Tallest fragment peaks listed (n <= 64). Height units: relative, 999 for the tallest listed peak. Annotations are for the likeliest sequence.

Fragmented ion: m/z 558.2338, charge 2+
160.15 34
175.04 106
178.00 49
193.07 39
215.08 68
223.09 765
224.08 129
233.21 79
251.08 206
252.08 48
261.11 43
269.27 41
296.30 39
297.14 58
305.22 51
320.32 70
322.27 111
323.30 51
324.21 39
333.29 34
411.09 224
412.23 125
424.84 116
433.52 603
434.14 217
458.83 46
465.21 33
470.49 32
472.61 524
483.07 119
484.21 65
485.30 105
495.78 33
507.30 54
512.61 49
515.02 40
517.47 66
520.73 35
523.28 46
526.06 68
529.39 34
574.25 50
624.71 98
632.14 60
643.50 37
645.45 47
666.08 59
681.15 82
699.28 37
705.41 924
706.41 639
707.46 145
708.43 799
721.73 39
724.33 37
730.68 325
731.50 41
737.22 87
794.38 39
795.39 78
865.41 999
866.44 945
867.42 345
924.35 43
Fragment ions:
175.04 → y1 +R
322.27 → y2 +F
485.30 → y3 +Y
705.41 → y5 +YG
865.41 → y6 +C[Carbamidomethyl]
433.52 → y6^2
251.08 → b2 +SY
411.09 → b3 +C[Carbamidomethyl]
574.25 → b4 +Y
794.38 → b6 +GY
305.22 → y2-NH3
233.21 → b2-H2O
223.09 → a2
Sequence: SYC[Carbamidomethyl]YGYFR
Match confidence: 0.99
Also possible: n/a
Modified residues: carbamidomethylation on C3; Matched intensity: 40%; Neutral mass: 1114.453 Da

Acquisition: Sample origin: Sus scrofa domesticus. Recorded for this sample: strain: Pietrain; material: epididymal spermatozoa; health: mature fertile; fraction: gel band 17; extract: SDS extraction, SDS-PAGE in-gel tryptic digest. Digestion of the proteins employed trypsin. The mass spectrometer used was LTQ Orbitrap Velos, with CID as the fragmentation method. Fragment tolerance: 0.5 m/z.